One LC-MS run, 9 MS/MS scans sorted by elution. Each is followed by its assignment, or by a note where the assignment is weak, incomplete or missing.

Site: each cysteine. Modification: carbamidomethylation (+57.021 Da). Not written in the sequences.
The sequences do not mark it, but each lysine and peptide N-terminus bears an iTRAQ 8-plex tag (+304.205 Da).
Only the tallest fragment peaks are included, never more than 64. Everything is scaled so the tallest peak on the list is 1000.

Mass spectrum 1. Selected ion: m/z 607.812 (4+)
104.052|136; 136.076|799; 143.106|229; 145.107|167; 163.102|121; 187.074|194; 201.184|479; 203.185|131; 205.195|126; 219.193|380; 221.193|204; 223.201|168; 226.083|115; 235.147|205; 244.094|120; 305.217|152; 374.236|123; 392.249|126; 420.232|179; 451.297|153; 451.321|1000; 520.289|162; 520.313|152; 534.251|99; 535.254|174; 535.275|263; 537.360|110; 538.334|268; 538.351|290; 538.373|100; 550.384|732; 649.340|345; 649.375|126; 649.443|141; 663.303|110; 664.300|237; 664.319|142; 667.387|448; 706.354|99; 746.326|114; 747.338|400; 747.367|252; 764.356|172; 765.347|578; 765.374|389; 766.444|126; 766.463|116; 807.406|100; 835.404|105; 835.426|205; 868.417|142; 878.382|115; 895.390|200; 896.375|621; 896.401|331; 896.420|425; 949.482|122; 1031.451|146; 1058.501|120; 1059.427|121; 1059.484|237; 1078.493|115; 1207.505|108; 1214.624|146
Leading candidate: SQEGENEEGSEGELVVK (very high, 99%)
PTMs: only the fixed ones; Monoisotopic mass: 2427.2227 Da; Explained intensity: 20%; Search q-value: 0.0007; Taxon: Felis catus; Residues whose order the peaks leave open: N6-E7, E8-L14
Peak identities: b1 392.249; y1 451.321; b2 520.313; y2 550.384; b3 649.340; y3 649.443; b4 706.354; a5 807.406; b5 835.404; b7 1078.493

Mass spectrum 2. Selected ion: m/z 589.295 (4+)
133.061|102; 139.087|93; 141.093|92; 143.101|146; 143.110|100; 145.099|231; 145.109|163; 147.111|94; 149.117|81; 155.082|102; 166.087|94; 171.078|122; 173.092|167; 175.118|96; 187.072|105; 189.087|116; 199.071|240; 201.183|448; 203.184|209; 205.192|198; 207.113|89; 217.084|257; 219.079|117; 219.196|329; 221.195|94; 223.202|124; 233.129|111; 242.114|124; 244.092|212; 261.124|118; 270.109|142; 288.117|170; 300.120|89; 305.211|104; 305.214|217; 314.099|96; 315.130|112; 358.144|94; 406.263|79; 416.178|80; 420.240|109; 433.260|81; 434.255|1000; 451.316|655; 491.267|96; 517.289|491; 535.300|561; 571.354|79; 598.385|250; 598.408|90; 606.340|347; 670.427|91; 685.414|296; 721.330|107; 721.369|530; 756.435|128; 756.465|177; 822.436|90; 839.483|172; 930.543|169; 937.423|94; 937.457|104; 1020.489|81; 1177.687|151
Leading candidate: ETADTDTADQVM[+15.9949]ASFK (very high, 99%)
PTMs: oxidation on M12; Monoisotopic mass: 2353.1569 Da; Explained intensity: 44%; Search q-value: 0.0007; Taxon: Felis catus; Residues whose order the peaks leave open: T5-D6, T7-M12
Peak identities: internal-TAD-H2O 270.109; internal-TAD 288.117; intact tag 305.211; internal-ADQ 315.130; a1 406.263; internal-TADQ 416.178; b1 434.255; y1 451.316; b2-H2O 517.289; b2 535.300; y2 598.385; b3 606.340; y3 685.414; b4 721.369; y4 756.465; b6 937.457; b7-H2O 1020.489

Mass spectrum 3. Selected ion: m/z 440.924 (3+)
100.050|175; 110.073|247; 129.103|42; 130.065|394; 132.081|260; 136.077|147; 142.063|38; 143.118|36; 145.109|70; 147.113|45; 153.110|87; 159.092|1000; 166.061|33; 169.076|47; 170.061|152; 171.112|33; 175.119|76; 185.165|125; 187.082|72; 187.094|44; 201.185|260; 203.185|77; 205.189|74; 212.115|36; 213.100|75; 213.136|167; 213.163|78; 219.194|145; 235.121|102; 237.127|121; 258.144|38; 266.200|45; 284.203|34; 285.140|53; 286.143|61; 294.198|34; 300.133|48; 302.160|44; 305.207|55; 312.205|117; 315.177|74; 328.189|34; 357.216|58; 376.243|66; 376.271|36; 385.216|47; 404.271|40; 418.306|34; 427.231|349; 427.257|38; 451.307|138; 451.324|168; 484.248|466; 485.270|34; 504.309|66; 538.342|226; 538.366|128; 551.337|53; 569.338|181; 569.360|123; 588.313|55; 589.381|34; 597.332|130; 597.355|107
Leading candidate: AQLMAVVER (moderate, 80%)
Peak identities: y1 175.119; b1 376.243; y3-H2O 385.216; y4-NH3 485.270; b2 504.309

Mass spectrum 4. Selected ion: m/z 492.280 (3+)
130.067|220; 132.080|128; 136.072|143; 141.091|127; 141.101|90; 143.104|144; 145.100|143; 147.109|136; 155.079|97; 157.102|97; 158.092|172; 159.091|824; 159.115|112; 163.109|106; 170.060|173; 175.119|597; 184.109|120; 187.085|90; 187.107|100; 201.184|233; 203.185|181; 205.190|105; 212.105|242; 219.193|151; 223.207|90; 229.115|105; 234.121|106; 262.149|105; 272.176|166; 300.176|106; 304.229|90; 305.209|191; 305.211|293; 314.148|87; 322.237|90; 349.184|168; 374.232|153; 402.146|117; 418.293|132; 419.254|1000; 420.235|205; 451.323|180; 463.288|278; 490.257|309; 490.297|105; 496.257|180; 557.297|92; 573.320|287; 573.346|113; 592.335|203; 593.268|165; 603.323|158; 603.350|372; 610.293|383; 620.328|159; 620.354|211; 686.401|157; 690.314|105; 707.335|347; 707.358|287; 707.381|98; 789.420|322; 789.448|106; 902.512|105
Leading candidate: NPGLWLESVR (very high, 99%)
PTMs: only the fixed ones; Monoisotopic mass: 1473.8247 Da; Explained intensity: 36%; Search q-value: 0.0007; Taxon: Felis catus; Residues whose order the peaks leave open: P2-G3, E7-V9
Peak identities: y1-NH3 158.092; imm W 159.091; y1 175.119; intact tag 305.211; b1 419.254; y4 490.257; b3 573.320; y5 603.350; b4 686.401; y6 789.420; y7 902.512

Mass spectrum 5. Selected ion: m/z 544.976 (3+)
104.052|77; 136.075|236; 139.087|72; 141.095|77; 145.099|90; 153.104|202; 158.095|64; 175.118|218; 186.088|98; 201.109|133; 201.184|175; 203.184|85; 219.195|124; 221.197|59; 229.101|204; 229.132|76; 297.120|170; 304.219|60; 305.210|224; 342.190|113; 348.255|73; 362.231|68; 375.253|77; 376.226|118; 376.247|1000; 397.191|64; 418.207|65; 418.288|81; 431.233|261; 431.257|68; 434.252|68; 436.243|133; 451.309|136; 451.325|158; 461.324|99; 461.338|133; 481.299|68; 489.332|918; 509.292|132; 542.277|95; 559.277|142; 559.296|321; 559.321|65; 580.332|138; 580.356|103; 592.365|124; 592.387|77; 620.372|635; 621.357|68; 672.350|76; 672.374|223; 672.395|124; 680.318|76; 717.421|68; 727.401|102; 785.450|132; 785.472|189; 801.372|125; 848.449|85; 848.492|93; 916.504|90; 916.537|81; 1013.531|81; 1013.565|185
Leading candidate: ALMPMLLQGQAR (very high, 99%)
PTMs: only the fixed ones; Monoisotopic mass: 1631.9158 Da; Explained intensity: 54%; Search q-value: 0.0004; Taxon: Felis catus; Residues whose order the peaks leave open: G9-A11
Peak identities: imm M 104.052; y1-NH3 158.095; y1 175.118; internal-QG 186.088; internal-MP 229.101; y2-NH3 229.132; intact tag 305.210; a1 348.255; b1 376.247; y4 431.233; a2 461.338; b2 489.332; y5-NH3 542.277; y5 559.296; a3 592.387; b3 620.372; y6 672.374; b4 717.421; y7 785.472; y8 916.504; y9 1013.565

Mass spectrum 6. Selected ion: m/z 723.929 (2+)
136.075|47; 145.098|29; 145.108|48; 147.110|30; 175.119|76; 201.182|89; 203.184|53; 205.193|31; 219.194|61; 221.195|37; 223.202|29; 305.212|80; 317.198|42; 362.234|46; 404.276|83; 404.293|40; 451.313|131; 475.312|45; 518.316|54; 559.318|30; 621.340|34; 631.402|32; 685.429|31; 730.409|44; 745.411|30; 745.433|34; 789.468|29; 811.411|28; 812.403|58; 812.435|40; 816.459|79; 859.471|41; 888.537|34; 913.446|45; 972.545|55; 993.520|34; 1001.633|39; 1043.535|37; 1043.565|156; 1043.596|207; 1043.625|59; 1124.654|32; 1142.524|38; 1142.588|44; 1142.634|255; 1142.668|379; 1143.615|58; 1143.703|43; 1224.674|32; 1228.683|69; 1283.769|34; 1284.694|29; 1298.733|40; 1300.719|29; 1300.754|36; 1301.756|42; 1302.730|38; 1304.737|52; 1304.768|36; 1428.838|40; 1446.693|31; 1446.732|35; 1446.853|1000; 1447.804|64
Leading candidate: VNLASVLEAAR (very high, 99%)
PTMs: only the fixed ones; Monoisotopic mass: 1445.8509 Da; Explained intensity: 39%; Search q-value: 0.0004; Taxon: Felis catus; Residues whose order the peaks leave open: none
Peak identities: y1 175.119; intact tag 305.212; y3 317.198; b1 404.276; b2 518.316; y5 559.318; b3 631.402; b4-NH3 685.429; y7 745.411; b5 789.468; y8 816.459; b6 888.537; b7 1001.633; y10 1043.596; precursor 1446.853

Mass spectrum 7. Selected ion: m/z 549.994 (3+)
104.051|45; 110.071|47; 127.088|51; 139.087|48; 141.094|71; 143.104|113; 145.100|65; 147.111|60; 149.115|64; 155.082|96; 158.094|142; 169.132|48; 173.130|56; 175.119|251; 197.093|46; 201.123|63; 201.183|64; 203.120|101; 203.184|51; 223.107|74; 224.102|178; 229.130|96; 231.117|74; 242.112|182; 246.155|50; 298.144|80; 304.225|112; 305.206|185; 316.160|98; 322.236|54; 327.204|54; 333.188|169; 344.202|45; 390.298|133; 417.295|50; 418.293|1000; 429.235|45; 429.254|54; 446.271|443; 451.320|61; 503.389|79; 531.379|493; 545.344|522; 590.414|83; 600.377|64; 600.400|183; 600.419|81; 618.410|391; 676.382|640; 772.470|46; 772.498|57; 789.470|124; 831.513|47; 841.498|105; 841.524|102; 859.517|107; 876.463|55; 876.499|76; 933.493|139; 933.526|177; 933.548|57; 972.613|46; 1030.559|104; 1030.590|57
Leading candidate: LLSPGSLMVLSAR (very high, 99%)
PTMs: only the fixed ones; Monoisotopic mass: 1646.9696 Da; Explained intensity: 76%; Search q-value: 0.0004; Taxon: Felis catus; Residues whose order the peaks leave open: none
Peak identities: imm M 104.051; internal-PG-CO 127.088; internal-PG 155.082; y1-NH3 158.094; internal-LS-CO 173.130; y1 175.119; internal-LS 201.123; internal-MV-CO 203.120; internal-SPG-H2O 224.102; y2-NH3 229.130; internal-MV 231.117; internal-SPG 242.112; y2 246.155; y3-NH3 316.160; y3 333.188; internal-LMV 344.202; a1 390.298; b1 418.293; y4-NH3 429.254; y4 446.271; a2 503.389; b2 531.379; y5 545.344; a3 590.414; b3-H2O 600.400; b3 618.410; y6 676.382; b5 772.498; y7 789.470; b6-H2O 841.498; b6 859.517; y8 876.499; y9 933.526; b7 972.613; y10 1030.559

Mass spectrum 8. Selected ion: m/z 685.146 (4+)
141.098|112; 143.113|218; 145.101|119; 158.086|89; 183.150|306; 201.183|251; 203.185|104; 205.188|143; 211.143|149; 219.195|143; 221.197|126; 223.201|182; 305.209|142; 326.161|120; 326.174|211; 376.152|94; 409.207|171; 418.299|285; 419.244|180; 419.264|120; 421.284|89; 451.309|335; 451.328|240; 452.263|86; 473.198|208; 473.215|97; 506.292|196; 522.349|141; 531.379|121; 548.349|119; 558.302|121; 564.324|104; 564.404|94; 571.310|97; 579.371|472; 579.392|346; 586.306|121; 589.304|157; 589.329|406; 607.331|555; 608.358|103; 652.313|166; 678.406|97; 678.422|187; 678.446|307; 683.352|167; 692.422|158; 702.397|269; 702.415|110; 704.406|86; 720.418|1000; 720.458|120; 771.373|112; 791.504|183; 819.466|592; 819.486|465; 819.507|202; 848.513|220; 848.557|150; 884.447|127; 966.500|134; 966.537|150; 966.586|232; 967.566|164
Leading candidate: NSTIVFPLPIDM[+15.9949]LQGIVGAK (high, 90%)
PTMs: oxidation on M12; Monoisotopic mass: 2736.5709 Da; Explained intensity: 32%; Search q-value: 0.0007; Taxon: Felis catus; Residues whose order the peaks leave open: N1-S2, F6-Q14, G15-I16, A19-K20
Peak identities: internal-IDM[+15.9949] 376.152; b2 506.292; y2 522.349; y3 579.371; b3-H2O 589.329; b3 607.331; y4 678.446; a4 692.422; b4-H2O 702.415; b4 720.418; b5 819.486; y6 848.557

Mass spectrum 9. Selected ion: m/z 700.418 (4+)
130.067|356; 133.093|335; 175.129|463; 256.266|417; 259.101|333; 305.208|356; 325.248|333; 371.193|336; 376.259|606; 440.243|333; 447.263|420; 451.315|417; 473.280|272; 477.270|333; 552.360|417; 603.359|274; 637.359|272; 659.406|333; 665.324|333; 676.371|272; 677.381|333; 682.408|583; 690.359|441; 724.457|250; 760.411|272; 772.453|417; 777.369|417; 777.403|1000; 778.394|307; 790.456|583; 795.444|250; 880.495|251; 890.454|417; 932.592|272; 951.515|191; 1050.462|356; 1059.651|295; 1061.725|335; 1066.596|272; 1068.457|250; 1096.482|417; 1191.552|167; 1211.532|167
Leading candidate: DGVTLYLLQSVNQLLLTATK (high, 90%)
PTMs: only the fixed ones; Monoisotopic mass: 2797.6415 Da; Explained intensity: 21%; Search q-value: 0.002; Taxon: Felis catus; Residues whose order the peaks leave open: D1-G2, V3-T4, Y6-L7, L8-L16, T17-A18
Peak identities: y1 451.315; b2 477.270; y2 552.360; b4 677.381; y4 724.457; b5-H2O 772.453; b5 790.456; y6-H2O 932.592; b7 1066.596

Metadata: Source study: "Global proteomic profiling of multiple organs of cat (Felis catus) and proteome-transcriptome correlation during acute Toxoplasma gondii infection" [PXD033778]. The sample is from Felis catus. Experimental condition: time: 7 days post-infection. Digestion was done with trypsin. Mass spectrometer used: TripleTOF 5600.